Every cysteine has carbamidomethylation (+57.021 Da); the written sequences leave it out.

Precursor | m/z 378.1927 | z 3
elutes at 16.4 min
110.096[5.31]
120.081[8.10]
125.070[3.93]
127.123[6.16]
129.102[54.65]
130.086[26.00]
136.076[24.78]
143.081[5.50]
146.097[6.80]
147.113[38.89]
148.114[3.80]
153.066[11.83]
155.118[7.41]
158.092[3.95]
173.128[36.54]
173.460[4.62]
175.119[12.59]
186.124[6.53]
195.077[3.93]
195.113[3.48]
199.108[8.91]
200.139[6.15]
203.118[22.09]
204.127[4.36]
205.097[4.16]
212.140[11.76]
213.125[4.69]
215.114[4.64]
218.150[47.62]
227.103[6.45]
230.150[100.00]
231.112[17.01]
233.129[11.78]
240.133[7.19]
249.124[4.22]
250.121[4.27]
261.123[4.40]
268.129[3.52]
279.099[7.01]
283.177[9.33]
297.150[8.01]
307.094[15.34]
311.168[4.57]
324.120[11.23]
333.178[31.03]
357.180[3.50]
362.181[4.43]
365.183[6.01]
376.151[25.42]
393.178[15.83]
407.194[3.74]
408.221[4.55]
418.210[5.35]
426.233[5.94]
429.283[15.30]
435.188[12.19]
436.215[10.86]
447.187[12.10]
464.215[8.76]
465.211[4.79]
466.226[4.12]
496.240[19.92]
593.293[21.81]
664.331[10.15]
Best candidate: NPEKAPYDAK
Assignment confidence: 0.99
Mass error: +0.2 ppm | Species: Fusobacterium nucleatum | Observed mass: 1131.556 Da | Stretches of unproven order: N1-K4
Peak annotations: 129.102 (y1-H2O), 130.086 (y1-NH3), 136.076 (imm(Y)), 147.113 (y1), 195.077 (b2-NH3), 200.139 (y2-H2O), 218.150 (y2), 297.150 (y5 2+), 324.120 (b3-NH3), 333.178 (y3), 376.151 (internal-PYD), 426.233 (internal-PEKA), 447.187 (internal-APYD), 496.240 (y4), 593.293 (y5), 664.331 (y6)

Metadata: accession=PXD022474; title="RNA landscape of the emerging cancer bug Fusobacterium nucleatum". Source species: Fusobacterium nucleatum subsp. nucleatum ATCC 23726. Experimental condition: strain: ATCC 23726. Cleavage enzyme: trypsin. The measurements used Orbitrap Fusion as the mass spectrometer and HCD for fragmentation.